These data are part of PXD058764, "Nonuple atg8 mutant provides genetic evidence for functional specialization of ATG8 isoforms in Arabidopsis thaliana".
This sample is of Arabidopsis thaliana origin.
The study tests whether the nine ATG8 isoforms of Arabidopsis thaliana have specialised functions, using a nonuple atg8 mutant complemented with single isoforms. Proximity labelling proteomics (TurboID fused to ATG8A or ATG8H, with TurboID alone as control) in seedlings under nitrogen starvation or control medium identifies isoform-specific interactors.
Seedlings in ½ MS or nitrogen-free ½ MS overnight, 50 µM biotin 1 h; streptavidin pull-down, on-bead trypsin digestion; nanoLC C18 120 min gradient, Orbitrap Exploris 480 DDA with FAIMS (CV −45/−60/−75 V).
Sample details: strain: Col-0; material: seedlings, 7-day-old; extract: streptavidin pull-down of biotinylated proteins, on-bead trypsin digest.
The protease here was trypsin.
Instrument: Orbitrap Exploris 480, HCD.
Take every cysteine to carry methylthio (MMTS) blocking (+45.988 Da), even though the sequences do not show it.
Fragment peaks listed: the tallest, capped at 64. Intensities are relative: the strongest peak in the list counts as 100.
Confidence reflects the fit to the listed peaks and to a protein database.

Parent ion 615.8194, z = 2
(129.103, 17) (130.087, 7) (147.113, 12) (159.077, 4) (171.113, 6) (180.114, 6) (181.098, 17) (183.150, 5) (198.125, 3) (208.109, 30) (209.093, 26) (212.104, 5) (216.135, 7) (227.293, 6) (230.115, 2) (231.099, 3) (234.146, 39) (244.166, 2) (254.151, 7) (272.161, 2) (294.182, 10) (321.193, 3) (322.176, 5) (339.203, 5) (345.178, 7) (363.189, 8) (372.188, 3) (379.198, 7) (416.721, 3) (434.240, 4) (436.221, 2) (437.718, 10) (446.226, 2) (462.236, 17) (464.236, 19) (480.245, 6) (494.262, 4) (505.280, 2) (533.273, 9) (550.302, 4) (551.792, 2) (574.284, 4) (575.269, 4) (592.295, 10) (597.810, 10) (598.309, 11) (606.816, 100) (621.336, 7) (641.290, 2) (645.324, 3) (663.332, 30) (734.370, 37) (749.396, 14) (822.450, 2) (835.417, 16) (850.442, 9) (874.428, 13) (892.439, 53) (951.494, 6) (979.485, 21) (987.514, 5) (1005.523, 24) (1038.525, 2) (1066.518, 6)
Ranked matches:
- QPIGTAAQTESK	very high, 99%
Modified residues: none
Chemical formula: C51H87N15O20
Monoisotopic mass: 1229.6252 Da
Precursor mass error: -0.8 ppm
Intensity explained: 84%
Bond coverage: 11 of 11
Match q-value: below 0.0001
From protein: Probable aquaporin PIP1-5 (PIP1-5, Q8LAA6)
Location: 19-30
Organism: Arabidopsis thaliana
Precursor neutral mass: 1229.624 Da
Peak identities:
- y1-H2O, 129.103
- y1-NH3, 130.087
- y1, 147.113
- internal GT, 159.077
- internal IG, 171.113
- a2, 198.125
- b2-H2O, 208.109
- b2-NH3, 209.093
- internal QT-H2O, 212.104
- y2-H2O, 216.135
- internal QT, 230.115
- internal TE, 231.099
- y2, 234.146
- internal IGT-H2O, 254.151
- internal IGT, 272.161
- b3-H2O, 321.193
- b3-NH3, 322.176
- b3, 339.203
- y3-H2O, 345.178
- y3, 363.189
- internal TAAQ, 372.188
- b4-NH3, 379.198
- y9-H2O(2+), 437.718
- y4-H2O, 446.226
- y4, 464.236
- b5-NH3, 480.245
- y10-H2O(2+), 494.262
- b6-H2O, 550.302
- y11(2+), 551.792
- y5-H2O, 574.284
- y5-NH3, 575.269
- y5, 592.295
- precursor-H2O(2+), 606.816
- b7-H2O, 621.336
- y6-H2O, 645.324
- y6, 663.332
- y7, 734.370
- b8-H2O, 749.396
- y8, 835.417
- b9-H2O, 850.442
- y9-H2O, 874.428
- y9, 892.439
- b10-H2O, 979.485
- y10-H2O, 987.514
- y10, 1005.523
- b11-H2O, 1066.518